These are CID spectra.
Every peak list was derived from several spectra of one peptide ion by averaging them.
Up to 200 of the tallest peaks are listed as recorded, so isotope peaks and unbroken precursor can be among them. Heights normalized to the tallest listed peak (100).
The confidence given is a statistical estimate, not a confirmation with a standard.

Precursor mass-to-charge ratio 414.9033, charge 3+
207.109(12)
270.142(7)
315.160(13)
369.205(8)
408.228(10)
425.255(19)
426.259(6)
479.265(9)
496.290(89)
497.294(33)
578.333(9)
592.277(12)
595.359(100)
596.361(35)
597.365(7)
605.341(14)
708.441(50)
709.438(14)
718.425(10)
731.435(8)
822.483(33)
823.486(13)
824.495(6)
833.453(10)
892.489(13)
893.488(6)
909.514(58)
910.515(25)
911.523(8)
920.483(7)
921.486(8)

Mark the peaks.
595.359 y5
496.290 y4
909.514 y8
708.441 y6
596.361 y5 iso1
822.483 y7
497.294 y4 iso1
910.515 y8 iso1
425.255 y3
709.438 y6 iso1
315.160 int(SNL)
823.486 y7 iso1
892.489 y8-NH3
207.109 a2
408.228 y3-NH3
578.333 y5-NH3
479.265 y4-NH3
911.523 y8 iso2
597.365 y5 iso2
426.259 y3 iso1
824.495 y7 iso2
893.488 y8-NH3 iso1

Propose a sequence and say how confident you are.
AYVSNLVAHLR
Confidence: 0.99

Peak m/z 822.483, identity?
You are looking at y7 at m/z 822.483, which corresponds to the last 7 residues (NLVAHLR), charge 1+.

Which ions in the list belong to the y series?
y3, y4, y5, y6, y7 and y8.

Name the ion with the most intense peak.
Ion: y5. m/z: 595.359. Corresponds to the last 5 residues (VAHLR), charge 1+.